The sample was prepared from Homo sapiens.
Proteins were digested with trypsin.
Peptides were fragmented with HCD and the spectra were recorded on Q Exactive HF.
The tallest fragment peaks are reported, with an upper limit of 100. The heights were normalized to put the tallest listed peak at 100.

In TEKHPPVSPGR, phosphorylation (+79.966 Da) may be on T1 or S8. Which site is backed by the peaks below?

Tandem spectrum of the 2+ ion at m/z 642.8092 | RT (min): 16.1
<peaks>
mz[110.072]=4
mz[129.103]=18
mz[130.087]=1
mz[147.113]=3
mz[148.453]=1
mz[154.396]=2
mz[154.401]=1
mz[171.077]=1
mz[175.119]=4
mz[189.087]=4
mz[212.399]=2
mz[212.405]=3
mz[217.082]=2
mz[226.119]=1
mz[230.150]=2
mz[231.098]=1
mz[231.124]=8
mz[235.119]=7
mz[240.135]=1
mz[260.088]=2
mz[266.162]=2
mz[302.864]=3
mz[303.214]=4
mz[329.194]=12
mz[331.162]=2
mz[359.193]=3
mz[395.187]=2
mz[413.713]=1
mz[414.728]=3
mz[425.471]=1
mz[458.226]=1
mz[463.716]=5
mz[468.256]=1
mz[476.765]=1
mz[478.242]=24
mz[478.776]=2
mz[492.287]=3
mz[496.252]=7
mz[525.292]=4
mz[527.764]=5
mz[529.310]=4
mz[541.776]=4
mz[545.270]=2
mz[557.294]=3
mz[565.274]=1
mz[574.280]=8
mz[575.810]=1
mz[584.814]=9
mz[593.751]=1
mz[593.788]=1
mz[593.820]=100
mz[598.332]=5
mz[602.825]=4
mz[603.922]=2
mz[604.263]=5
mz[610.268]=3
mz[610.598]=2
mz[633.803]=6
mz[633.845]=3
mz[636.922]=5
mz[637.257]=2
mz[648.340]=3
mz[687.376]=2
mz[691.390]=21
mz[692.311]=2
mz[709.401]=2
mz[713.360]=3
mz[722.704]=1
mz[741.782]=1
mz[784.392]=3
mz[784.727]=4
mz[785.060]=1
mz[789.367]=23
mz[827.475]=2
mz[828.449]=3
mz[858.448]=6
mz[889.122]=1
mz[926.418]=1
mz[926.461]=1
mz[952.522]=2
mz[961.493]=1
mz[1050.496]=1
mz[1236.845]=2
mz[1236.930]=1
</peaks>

The ion evidence from y8^2 at 463.716, b4 at 496.252 and y7 at 789.367 matches a modified S8 and not a modification on T1. The site is S8: TEKHPPVS(+79.97)PGR.

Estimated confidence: 99%
Fragment annotation:
110.072	imm. H
175.119	y1
231.098	b2
235.119	internal HP
266.162	internal KH
329.194	y3
359.193	b3
395.187	y7^2
414.728	y8-98^2
463.716	y8^2
468.256	a4
478.242	b4-18
478.776	y9-98^2
496.252	b4
527.764	y9^2
593.820	p-98^2
633.803	p-18^2
691.390	y7-98
692.311	y6
789.367	y7
828.449	y8-98
858.448	b8-98
926.418	y8